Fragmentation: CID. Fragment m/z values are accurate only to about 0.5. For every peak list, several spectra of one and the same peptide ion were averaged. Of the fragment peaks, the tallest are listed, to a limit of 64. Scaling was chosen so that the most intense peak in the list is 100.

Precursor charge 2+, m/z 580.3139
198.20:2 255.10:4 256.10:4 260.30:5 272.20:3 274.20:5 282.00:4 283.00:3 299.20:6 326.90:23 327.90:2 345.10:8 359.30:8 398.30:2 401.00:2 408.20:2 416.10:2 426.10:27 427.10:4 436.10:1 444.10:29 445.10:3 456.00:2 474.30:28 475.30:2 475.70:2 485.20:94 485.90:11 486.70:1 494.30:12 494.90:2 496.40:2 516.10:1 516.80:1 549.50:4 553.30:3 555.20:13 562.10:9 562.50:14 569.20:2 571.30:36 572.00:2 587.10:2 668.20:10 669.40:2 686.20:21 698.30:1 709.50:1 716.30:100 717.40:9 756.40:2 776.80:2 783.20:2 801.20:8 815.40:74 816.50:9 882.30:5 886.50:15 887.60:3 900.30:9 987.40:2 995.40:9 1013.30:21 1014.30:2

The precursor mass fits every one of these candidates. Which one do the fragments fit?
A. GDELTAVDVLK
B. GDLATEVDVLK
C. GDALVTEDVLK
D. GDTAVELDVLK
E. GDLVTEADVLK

(D)
Matched b and y ions: 11 for A, 10 for B, 10 for C, 17 for D and 10 for E.

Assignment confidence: 99%
Interpreted peaks:
260.30 y2
359.30 y3
474.30 y4
716.30 y6
815.40 y7
408.20 y7 2+
886.50 y8
494.30 y9 2+
274.20 b3
345.10 b4
444.10 b5
686.20 b7
801.20 b8
900.30 b9
1013.30 b10
569.20 y5-H2O
485.20 y9-H2O 2+
326.90 b4-H2O
426.10 b5-H2O
555.20 b6-H2O
668.20 b7-H2O
783.20 b8-H2O
882.30 b9-H2O
995.40 b10-H2O
416.10 a5
571.30 prec-H2O 2+
427.10 b5-H2O isotope
445.10 b5 isotope
475.30 y4 isotope
717.40 y6 isotope
816.50 y7 isotope
887.60 y8 isotope
1014.30 b10 isotope